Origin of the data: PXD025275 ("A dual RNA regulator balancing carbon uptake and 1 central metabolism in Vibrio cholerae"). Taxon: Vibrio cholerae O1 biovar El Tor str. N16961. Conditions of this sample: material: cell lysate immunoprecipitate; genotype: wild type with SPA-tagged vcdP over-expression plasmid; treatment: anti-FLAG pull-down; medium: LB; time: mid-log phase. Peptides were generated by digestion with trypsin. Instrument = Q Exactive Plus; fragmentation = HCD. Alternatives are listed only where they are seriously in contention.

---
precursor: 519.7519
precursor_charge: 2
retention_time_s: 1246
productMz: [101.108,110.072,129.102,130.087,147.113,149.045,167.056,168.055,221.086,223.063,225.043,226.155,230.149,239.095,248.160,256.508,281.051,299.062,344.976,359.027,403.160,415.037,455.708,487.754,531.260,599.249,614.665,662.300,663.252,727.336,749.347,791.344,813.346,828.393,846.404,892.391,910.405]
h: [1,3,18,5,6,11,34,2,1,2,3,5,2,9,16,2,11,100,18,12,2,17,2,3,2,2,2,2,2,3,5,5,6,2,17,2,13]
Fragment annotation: 129.102 = y1-H2O | 846.404 = y8-CH4SO | 248.160 = y2 | 910.405 = y8 | 813.346 = y7 | 147.113 = y1 | 226.155 = b2 | 749.347 = y7-CH4SO | 130.087 = y1-NH3 | 791.344 = b7 | 487.754 = precursor-CH4SO^2+ | 828.393 = b8-CH4SO | 892.391 = b8 | 662.300 = b6 | 455.708 = y8^2+ | 531.260 = b5 | 230.149 = y2-H2O | 101.108 = a1
Possible sequences: {"KPSM(+15.99)AMETK": "high"}
Molecular formula: C42H75N11O15S2; Mass error: +0.7 ppm; Share of listed intensity explained: 32%; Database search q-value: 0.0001; Organism: Vibrio cholerae; Order not fixed by the main ion series: S3-A5